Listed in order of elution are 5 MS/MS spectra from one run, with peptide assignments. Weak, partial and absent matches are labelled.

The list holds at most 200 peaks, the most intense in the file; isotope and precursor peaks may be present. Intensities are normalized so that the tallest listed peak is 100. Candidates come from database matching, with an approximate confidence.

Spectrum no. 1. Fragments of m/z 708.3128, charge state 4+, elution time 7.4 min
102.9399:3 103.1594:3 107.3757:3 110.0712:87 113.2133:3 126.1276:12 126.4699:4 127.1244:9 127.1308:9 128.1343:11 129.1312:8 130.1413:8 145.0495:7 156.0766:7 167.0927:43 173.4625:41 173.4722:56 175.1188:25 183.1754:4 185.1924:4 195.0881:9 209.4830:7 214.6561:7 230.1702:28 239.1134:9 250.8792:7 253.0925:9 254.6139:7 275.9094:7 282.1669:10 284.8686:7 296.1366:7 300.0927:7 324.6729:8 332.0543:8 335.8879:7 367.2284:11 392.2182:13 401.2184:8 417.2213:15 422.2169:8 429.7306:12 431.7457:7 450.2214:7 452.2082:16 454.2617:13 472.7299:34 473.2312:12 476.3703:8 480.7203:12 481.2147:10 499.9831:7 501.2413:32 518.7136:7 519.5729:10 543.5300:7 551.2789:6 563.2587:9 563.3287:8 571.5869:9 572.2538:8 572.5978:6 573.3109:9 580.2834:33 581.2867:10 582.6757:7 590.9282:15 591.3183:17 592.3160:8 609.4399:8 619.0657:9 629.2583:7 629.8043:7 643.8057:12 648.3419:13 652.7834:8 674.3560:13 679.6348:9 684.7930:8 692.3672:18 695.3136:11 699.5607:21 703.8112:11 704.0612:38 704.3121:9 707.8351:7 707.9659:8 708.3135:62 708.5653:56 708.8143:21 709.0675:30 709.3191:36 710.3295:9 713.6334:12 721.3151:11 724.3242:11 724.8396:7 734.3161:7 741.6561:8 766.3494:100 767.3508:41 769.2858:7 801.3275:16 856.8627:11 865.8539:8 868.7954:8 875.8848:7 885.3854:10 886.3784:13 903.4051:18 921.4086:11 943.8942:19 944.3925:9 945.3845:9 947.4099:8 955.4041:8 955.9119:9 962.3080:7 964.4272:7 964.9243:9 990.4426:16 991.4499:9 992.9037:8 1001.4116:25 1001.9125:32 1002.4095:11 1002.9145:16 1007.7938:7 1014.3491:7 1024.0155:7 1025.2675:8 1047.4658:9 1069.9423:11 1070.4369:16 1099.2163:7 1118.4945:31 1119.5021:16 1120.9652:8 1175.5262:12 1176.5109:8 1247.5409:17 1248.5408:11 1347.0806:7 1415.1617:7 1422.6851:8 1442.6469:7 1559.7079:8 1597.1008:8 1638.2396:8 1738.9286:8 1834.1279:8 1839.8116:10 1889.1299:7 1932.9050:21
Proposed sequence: (+229.16)-HSHTHDGVEC(+57.02)H(+57.02)EGASHGEYGANR [more likely than not]
Fragment ions: {"110.0712": "Imm-H", "126.1276": "reporter ion", "127.1244": "reporter ion", "127.1308": "reporter ion", "128.1343": "reporter ion", "129.1312": "reporter ion", "130.1413": "reporter ion", "167.0927": "int HG-CO", "175.1188": "y1", "195.0881": "int HG", "230.1702": "tag ion", "239.1134": "int HT", "253.0925": "int HD", "296.1366": "int ASH", "367.2284": "b1", "417.2213": "y4", "452.2082": "y8(2+)", "454.2617": "b2", "472.7299": "b6(2+)", "473.2312": "b6(2+) M+1", "481.2147": "y13(3+)", "501.2413": "b7(2+)", "563.2587": "y5-NH3", "563.3287": "a3", "571.5869": "b12(3+)", "573.3109": "b3-H2O", "580.2834": "y5", "581.2867": "y5 M+1", "591.3183": "b3", "592.3160": "b3 M+1", "674.3560": "b4-H2O", "692.3672": "b4", "695.3136": "b10(2+)", "703.8112": "precursor-H2O(4+)", "704.0612": "precursor-NH3(4+)", "704.3121": "precursor-NH3(4+) M+1", "708.3135": "precursor(4+)", "708.5653": "precursor(4+) M+1", "708.8143": "precursor(4+) M+2", "709.0675": "precursor(4+) M+3", "713.6334": "y19(3+)", "721.3151": "y13(2+)", "766.3494": "y7", "767.3508": "y7 M+1", "801.3275": "y14(2+)", "856.8627": "b12(2+)", "865.8539": "y15(2+)", "885.3854": "b13(2+)", "886.3784": "y8-NH3", "903.4051": "y8", "943.8942": "y17(2+)", "944.3925": "y17(2+) M+1", "955.4041": "b15-H2O(2+)", "955.9119": "b15-H2O(2+) M+1", "964.4272": "b15(2+)", "964.9243": "b15(2+) M+1", "990.4426": "y9", "991.4499": "y9 M+1", "992.9037": "y18-NH3(2+)", "1001.4116": "y18(2+)", "1001.9125": "y18(2+) M+1", "1002.4095": "y18(2+) M+2", "1002.9145": "y18(2+) M+3", "1069.9423": "y19(2+)", "1070.4369": "y19(2+) M+1", "1118.4945": "y11", "1119.5021": "y11 M+1", "1247.5409": "y12", "1248.5408": "y12 M+1"}

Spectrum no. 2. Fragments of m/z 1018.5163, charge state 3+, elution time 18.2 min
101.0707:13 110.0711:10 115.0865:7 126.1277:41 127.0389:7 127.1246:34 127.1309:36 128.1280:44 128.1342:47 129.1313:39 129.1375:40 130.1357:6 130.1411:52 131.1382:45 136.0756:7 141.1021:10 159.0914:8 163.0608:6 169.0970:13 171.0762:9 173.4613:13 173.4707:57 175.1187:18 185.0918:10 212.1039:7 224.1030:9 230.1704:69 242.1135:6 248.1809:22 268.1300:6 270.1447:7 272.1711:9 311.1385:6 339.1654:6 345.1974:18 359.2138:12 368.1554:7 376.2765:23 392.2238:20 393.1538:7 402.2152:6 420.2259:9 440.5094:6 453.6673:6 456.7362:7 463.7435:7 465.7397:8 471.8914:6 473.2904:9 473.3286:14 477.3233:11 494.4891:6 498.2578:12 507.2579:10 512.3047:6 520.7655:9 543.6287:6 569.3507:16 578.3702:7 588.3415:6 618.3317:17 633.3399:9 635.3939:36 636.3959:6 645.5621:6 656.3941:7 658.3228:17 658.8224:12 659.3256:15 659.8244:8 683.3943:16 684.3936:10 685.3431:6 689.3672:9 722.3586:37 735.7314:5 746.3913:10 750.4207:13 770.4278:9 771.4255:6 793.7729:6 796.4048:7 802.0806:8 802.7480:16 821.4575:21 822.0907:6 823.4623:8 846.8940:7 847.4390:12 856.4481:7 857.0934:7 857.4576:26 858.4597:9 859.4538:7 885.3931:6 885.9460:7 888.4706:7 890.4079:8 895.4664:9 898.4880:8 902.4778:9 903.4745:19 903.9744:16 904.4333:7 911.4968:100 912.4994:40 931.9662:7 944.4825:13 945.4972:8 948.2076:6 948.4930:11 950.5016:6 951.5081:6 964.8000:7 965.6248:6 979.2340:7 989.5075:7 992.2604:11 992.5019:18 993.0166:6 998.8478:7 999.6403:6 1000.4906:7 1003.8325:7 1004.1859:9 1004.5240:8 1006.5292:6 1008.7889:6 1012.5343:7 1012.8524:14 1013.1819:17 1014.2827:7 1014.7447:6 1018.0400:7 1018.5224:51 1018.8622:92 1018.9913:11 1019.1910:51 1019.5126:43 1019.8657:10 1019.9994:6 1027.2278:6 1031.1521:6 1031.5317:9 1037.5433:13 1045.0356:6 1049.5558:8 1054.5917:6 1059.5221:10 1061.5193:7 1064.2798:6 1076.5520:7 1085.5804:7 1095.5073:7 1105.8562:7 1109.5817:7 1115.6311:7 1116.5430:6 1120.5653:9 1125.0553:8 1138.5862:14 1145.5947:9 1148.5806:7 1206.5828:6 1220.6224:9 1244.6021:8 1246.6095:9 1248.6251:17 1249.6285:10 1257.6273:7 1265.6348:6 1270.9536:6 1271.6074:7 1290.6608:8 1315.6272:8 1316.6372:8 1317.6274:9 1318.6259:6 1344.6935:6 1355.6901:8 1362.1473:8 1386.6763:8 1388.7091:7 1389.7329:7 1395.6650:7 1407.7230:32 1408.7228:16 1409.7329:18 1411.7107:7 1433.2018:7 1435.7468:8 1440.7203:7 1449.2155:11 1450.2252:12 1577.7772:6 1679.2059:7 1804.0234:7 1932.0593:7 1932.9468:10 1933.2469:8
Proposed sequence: (+229.16)-EPINSSSNGQAASTAPATTSEAN(+0.98)GTTK(+229.16) at M+2 [highly likely]
Explained intensity: 31%
Order not shown by the fragments: P2-I3, N8-A15, P16-T18, T19-S20
Fragment ions: {"101.0707": "Imm-Q", "126.1277": "reporter ion", "127.1246": "reporter ion", "127.1309": "reporter ion", "128.1280": "reporter ion", "128.1342": "reporter ion", "129.1313": "reporter ion", "129.1375": "reporter ion", "130.1357": "reporter ion", "130.1411": "reporter ion", "131.1382": "reporter ion", "230.1704": "tag ion", "270.1447": "int TAP", "359.2138": "b1", "376.2765": "y1", "477.3233": "y2", "569.3507": "b3", "578.3702": "y3", "635.3939": "y4", "636.3959": "y4 M+1", "683.3943": "b4", "684.3936": "b4 M+1", "750.4207": "y5", "770.4278": "b5", "771.4255": "b5 M+1", "821.4575": "y6", "857.4576": "b6", "858.4597": "b6 M+1", "944.4825": "b7", "950.5016": "y7", "951.5081": "y7 M+1", "1120.5653": "y9-H2O", "1138.5862": "y9", "1407.7230": "y12", "1408.7228": "y12 M+1", "1409.7329": "y12 M+2"}

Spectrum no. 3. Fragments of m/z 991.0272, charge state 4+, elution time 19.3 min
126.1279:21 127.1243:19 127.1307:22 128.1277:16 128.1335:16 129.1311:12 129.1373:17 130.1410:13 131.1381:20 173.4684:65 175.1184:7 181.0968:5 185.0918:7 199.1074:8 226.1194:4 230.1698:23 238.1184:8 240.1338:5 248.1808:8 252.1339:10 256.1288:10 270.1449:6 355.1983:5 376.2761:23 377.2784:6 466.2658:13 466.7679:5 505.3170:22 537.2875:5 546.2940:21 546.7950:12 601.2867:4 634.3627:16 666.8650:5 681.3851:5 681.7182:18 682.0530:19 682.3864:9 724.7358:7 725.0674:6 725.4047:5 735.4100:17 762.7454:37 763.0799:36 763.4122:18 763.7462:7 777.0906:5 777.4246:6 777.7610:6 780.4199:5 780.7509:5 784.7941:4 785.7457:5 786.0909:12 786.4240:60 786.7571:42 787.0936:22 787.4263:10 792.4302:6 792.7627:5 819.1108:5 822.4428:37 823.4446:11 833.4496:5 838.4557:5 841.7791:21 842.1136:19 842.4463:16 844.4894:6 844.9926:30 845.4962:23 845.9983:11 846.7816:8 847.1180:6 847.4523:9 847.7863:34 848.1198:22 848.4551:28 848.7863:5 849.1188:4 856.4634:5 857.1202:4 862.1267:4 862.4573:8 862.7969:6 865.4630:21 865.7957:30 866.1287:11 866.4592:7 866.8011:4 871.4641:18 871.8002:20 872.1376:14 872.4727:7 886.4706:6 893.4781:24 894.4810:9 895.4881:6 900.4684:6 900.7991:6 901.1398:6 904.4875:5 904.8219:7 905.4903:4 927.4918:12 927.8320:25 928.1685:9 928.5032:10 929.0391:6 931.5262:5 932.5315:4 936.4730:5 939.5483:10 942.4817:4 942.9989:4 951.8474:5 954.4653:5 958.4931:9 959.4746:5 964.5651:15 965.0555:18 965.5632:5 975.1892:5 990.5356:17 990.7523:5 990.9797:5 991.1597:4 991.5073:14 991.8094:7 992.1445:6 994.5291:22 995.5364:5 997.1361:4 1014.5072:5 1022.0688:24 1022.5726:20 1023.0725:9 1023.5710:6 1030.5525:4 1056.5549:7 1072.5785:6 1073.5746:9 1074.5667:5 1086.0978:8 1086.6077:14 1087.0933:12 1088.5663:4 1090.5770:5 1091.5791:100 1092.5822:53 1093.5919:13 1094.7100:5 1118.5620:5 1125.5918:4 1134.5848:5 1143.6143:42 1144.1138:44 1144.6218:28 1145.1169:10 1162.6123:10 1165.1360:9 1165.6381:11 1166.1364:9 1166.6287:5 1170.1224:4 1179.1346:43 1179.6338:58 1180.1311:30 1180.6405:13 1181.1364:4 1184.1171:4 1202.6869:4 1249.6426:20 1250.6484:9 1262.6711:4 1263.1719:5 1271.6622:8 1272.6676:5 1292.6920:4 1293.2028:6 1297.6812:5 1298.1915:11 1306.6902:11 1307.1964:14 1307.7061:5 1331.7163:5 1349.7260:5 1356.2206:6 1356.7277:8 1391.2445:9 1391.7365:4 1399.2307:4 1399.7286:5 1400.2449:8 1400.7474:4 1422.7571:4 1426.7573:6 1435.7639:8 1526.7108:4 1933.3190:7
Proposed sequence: (+229.16)-DNK(+229.16)DTVAEK(+229.16)PAAN(+0.98)ENAPSAVSAPTASTEEK(+229.16) at M+1 [more likely than not] / (+229.16)-DNK(+229.16)DTVAEK(+229.16)PAANEN(+0.98)APSAVSAPTASTEEK(+229.16) at M+1 [less likely]
Fragment ions under the best match: {"126.1279": "reporter ion", "127.1243": "reporter ion", "127.1307": "reporter ion", "128.1277": "reporter ion", "128.1335": "reporter ion", "129.1311": "reporter ion", "129.1373": "reporter ion", "130.1410": "reporter ion", "131.1381": "reporter ion", "181.0968": "int PT-H2O", "185.0918": "int PS", "199.1074": "int PT", "230.1698": "tag ion", "238.1184": "int APS-H2O", "240.1338": "int PAA", "252.1339": "int APT-H2O", "256.1288": "int APS", "270.1449": "int APT", "355.1983": "int PSAV", "376.2761": "y1", "377.2784": "y1 M+1", "466.2658": "b4(2+)", "466.7679": "b4(2+) M+1", "505.3170": "y2", "537.2875": "y8-H2O(2+)", "546.2940": "y8(2+)", "546.7950": "y8(2+) M+1", "634.3627": "y3", "681.7182": "b13(3+)", "682.0530": "b13(3+) M+1", "682.3864": "b13(3+) M+2", "724.7358": "b14(3+)", "725.0674": "b14(3+) M+1", "725.4047": "b14(3+) M+2", "735.4100": "y4", "762.7454": "b15(3+)", "763.0799": "b15(3+) M+1", "763.4122": "b15(3+) M+2", "763.7462": "b15(3+) M+3", "786.4240": "b16(3+)", "786.7571": "b16(3+) M+1", "787.0936": "b16(3+) M+2", "787.4263": "b16(3+) M+3", "822.4428": "y5", "823.4446": "y5 M+1", "844.9926": "b9(2+)", "845.4962": "b9(2+) M+1", "845.9983": "b9(2+) M+2", "847.7863": "b18(3+)", "848.1198": "b18(3+) M+1", "848.4551": "b18(3+) M+2", "848.7863": "b18(3+) M+3", "871.4641": "b19(3+)", "871.8002": "b19(3+) M+1", "872.1376": "b19(3+) M+2", "872.4727": "b19(3+) M+3", "893.4781": "y6", "894.4810": "y6 M+1", "895.4881": "y6 M+2", "904.4875": "b20(3+)", "904.8219": "b20(3+) M+1", "929.0391": "b11(2+)", "931.5262": "b4", "932.5315": "b4 M+1", "959.4746": "y17(2+)", "964.5651": "b12(2+)", "994.5291": "y7", "995.5364": "y7 M+1", "1022.0688": "b13(2+)", "1022.5726": "b13(2+) M+1", "1023.0725": "b13(2+) M+2", "1023.5710": "b13(2+) M+3", "1073.5746": "y8-H2O", "1091.5791": "y8", "1092.5822": "y8 M+1", "1093.5919": "y8 M+2", "1143.6143": "b15(2+)", "1144.1138": "b15(2+) M+1", "1144.6218": "b15(2+) M+2", "1145.1169": "b15(2+) M+3", "1162.6123": "y9", "1170.1224": "b16-H2O(2+)", "1179.1346": "b16(2+)", "1179.6338": "b16(2+) M+1", "1180.1311": "b16(2+) M+2", "1180.6405": "b16(2+) M+3", "1202.6869": "b7", "1249.6426": "y10", "1250.6484": "y10 M+1", "1262.6711": "b18-NH3(2+)", "1263.1719": "b18-NH3(2+) M+1", "1297.6812": "b19-H2O(2+)", "1298.1915": "b19-NH3(2+)", "1306.6902": "b19(2+)", "1307.1964": "b19(2+) M+1", "1307.7061": "b19(2+) M+2", "1331.7163": "b8", "1356.2206": "b20(2+)", "1356.7277": "b20(2+) M+1", "1391.2445": "b21-NH3(2+)", "1391.7365": "b21-NH3(2+) M+1", "1426.7573": "b22-NH3(2+)"}

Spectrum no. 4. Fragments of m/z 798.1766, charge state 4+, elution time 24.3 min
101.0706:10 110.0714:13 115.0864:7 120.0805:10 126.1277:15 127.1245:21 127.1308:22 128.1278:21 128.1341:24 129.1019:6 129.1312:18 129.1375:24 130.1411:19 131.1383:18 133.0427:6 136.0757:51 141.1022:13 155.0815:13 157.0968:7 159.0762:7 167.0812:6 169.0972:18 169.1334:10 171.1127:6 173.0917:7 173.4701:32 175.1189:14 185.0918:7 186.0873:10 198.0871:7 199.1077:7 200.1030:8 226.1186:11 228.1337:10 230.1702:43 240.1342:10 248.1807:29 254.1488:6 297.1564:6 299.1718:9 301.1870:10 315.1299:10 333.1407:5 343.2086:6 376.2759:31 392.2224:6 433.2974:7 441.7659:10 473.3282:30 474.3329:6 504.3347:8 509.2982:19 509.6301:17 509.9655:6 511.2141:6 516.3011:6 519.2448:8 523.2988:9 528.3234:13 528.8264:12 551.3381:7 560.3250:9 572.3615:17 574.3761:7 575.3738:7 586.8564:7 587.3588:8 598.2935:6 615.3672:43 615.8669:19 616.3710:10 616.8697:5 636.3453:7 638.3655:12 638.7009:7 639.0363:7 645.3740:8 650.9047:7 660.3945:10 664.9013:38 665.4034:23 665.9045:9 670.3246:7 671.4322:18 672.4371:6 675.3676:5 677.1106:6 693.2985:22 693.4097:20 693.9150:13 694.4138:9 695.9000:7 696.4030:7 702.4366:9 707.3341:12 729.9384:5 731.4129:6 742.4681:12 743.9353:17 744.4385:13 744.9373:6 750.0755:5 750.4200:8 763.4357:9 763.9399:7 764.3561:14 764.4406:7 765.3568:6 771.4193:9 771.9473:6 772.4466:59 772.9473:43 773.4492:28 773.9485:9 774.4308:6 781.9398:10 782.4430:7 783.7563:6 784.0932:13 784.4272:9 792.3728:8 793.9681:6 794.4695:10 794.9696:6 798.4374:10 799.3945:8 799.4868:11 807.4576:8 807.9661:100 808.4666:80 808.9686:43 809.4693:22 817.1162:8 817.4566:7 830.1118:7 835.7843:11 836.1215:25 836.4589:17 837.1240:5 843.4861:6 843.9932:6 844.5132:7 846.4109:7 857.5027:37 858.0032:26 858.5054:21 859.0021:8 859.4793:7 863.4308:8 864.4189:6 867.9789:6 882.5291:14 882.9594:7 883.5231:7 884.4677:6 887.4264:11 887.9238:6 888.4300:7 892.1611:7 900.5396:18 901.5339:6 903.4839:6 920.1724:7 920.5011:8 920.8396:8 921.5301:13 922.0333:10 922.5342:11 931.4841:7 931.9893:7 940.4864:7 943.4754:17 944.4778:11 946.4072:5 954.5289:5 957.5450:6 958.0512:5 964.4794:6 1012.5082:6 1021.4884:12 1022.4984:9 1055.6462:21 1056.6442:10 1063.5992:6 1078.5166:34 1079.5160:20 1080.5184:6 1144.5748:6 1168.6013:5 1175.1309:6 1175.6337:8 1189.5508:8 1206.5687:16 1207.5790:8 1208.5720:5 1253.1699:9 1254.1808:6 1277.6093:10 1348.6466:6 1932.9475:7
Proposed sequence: (+229.16)-QK(+229.16)EVTGAGVGTGAVQAAQGGTVGPVGVQGE + a sodium ion in place of a proton (+21.982 Da) (site open) [highly likely]
Fragment ions: {"101.0706": "Imm-Q", "126.1277": "reporter ion", "127.1245": "reporter ion", "127.1308": "reporter ion", "128.1278": "reporter ion", "128.1341": "reporter ion", "129.1312": "reporter ion", "129.1375": "reporter ion", "130.1411": "reporter ion", "131.1383": "reporter ion", "186.0873": "int GAG", "228.1337": "int AGV", "230.1702": "tag ion", "254.1488": "int VGP", "299.1718": "int AVQ", "511.2141": "y5", "551.3381": "b6(2+)", "586.8564": "b7(2+)", "587.3588": "b7(2+) M+1", "615.3672": "b8(2+)", "615.8669": "b8(2+) M+1", "616.3710": "b8(2+) M+2", "616.8697": "b8(2+) M+3", "664.9013": "b9(2+)", "665.4034": "b9(2+) M+1", "665.9045": "b9(2+) M+2", "693.4097": "b10(2+)", "693.9150": "b10(2+) M+1", "694.4138": "b10(2+) M+2", "707.3341": "y7", "743.9353": "b11(2+)", "744.4385": "b11(2+) M+1", "744.9373": "b11(2+) M+2", "763.4357": "b12-H2O(2+)", "763.9399": "b12-H2O(2+) M+1", "764.3561": "y8", "764.4406": "b12-H2O(2+) M+2", "765.3568": "y8 M+1", "772.4466": "b12(2+)", "772.9473": "b12(2+) M+1", "773.4492": "b12(2+) M+2", "773.9485": "b12(2+) M+3", "807.9661": "b13(2+)", "808.4666": "b13(2+) M+1", "808.9686": "b13(2+) M+2", "809.4693": "b13(2+) M+3", "857.5027": "b14(2+)", "858.0032": "b14(2+) M+1", "858.5054": "b14(2+) M+2", "859.0021": "b14(2+) M+3", "863.4308": "y9", "921.5301": "b15(2+)", "922.0333": "b15(2+) M+1", "922.5342": "b15(2+) M+2", "964.4794": "y10", "1021.4884": "y11", "1022.4984": "y11 M+1", "1078.5166": "y12", "1079.5160": "y12 M+1", "1080.5184": "y12 M+2", "1189.5508": "y13-NH3", "1206.5687": "y13", "1207.5790": "y13 M+1", "1208.5720": "y13 M+2", "1277.6093": "y14", "1348.6466": "y15"}

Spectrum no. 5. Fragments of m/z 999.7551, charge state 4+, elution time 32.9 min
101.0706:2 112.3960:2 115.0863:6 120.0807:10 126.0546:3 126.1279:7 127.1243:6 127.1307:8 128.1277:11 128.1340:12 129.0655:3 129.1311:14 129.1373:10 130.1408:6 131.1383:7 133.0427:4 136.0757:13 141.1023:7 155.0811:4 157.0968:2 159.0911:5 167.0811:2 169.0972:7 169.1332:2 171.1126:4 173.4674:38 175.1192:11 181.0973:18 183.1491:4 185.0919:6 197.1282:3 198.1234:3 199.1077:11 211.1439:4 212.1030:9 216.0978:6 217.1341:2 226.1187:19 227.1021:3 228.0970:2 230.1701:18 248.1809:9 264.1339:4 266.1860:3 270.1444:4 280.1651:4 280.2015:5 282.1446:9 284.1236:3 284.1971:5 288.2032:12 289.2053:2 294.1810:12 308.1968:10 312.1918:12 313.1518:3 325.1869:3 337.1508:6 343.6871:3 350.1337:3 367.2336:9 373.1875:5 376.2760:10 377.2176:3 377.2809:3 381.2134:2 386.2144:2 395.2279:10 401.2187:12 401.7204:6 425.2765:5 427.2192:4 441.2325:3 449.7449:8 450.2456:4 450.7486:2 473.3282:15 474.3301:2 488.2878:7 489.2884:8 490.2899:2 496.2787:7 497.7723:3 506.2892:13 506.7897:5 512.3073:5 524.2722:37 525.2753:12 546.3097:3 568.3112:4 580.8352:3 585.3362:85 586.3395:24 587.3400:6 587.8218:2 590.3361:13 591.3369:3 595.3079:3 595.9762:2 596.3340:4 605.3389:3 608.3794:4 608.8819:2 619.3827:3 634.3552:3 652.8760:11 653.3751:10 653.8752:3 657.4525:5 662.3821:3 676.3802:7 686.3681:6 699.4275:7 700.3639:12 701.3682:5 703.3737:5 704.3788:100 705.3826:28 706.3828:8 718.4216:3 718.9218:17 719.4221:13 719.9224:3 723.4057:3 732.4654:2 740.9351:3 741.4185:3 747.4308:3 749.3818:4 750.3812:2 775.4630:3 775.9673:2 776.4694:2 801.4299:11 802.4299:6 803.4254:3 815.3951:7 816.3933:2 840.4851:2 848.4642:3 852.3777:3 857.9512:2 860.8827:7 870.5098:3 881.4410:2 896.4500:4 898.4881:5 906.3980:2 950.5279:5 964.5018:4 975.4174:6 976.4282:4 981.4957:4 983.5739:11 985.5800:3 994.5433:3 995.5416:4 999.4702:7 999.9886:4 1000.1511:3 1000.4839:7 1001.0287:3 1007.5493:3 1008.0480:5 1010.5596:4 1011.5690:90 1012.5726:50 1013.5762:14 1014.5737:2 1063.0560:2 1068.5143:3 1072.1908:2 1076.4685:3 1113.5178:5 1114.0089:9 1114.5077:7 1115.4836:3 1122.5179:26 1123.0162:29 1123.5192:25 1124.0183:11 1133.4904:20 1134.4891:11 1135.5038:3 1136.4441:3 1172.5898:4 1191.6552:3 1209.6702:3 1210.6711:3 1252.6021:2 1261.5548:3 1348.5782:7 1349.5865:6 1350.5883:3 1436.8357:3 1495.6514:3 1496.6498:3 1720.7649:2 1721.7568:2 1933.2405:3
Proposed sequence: (+229.16)-STATNPPIPTILSSAAPPSIEPQFSQGTC(+57.02)DDPAELR at M+1 [almost certain]
Explained intensity: 70%
Order not shown by the fragments: S1-A3, P9-T10, I11-A16, P17-E21, P22-Q23, A33-E34
Fragment ions: {"101.0706": "Imm-Q", "120.0807": "Imm-F", "126.1279": "reporter ion", "127.1243": "reporter ion", "127.1307": "reporter ion", "128.1277": "reporter ion", "128.1340": "reporter ion", "129.1311": "reporter ion", "129.1373": "reporter ion", "130.1408": "reporter ion", "131.1383": "reporter ion", "133.0427": "Imm-C(cam)", "141.1023": "int AP-CO", "157.0968": "int PS-CO", "167.0811": "int PS-H2O", "169.0972": "int AP", "171.1126": "int PT-CO", "175.1192": "y1", "181.0973": "int PT-H2O", "183.1491": "int PI-CO", "185.0919": "int PS", "198.1234": "int PQ-CO", "199.1077": "int PT", "211.1439": "int PI", "212.1030": "int NP", "216.0978": "int TN", "226.1187": "int PQ", "227.1021": "int EP", "230.1701": "tag ion", "264.1339": "int PPS-H2O", "282.1446": "int PPS", "284.1236": "int DPA", "288.2032": "y2", "289.2053": "y2 M+1", "294.1810": "int IPT-H2O", "308.1968": "int PPI", "312.1918": "int IPT", "313.1518": "int TNP", "373.1875": "int PQF", "395.2279": "int PPSI", "425.2765": "int IPTI", "427.2192": "int PSIE", "488.2878": "y4", "489.2884": "b3", "490.2899": "b3 M+1", "512.3073": "int PTILS", "524.2722": "int PPSIE", "525.2753": "int PPSIE M+1", "568.3112": "y5-NH3", "585.3362": "y5", "586.3395": "y5 M+1", "587.3400": "y5 M+2", "590.3361": "b4", "591.3369": "b4 M+1", "619.3827": "int PPIPTI", "676.3802": "a5", "686.3681": "b5-H2O", "700.3639": "y6", "701.3682": "y6 M+1", "704.3788": "b5", "705.3826": "b5 M+1", "706.3828": "b5 M+2", "801.4299": "b6", "802.4299": "b6 M+1", "815.3951": "y7", "816.3933": "y7 M+1", "852.3777": "y15-NH3(2+)", "860.8827": "y15(2+)", "898.4881": "b7", "975.4174": "y8", "976.4282": "y8 M+1", "983.5739": "a8", "994.5433": "b8-NH3", "995.5416": "b8-NH3 M+1", "1011.5690": "b8", "1012.5726": "b8 M+1", "1013.5762": "b8 M+2", "1014.5737": "b8 M+3", "1076.4685": "y9", "1113.5178": "y20-H2O(2+)", "1114.0089": "y20-NH3(2+)", "1114.5077": "y20-NH3(2+) M+1", "1115.4836": "y10-H2O", "1122.5179": "y20(2+)", "1123.0162": "y20(2+) M+1", "1123.5192": "y20(2+) M+2", "1124.0183": "y20(2+) M+3", "1133.4904": "y10", "1134.4891": "y10 M+1", "1191.6552": "b10-H2O", "1209.6702": "b10", "1210.6711": "b10 M+1", "1261.5548": "y11", "1348.5782": "y12", "1349.5865": "y12 M+1", "1350.5883": "y12 M+2", "1495.6514": "y13", "1496.6498": "y13 M+1", "1720.7649": "y15", "1721.7568": "y15 M+1"}

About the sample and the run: organism=Thermochaetoides thermophila. Recorded for this sample: strain: CGMCC 3.17990; material: mycelium; medium: CCM medium; time: 3 days growth; temperature: 30, 50 and 55 °C mixed in one TMT set; fraction: 2. Digested with trypsin. The fragmentation method was HCD, and the measurements were made on Q Exactive Plus.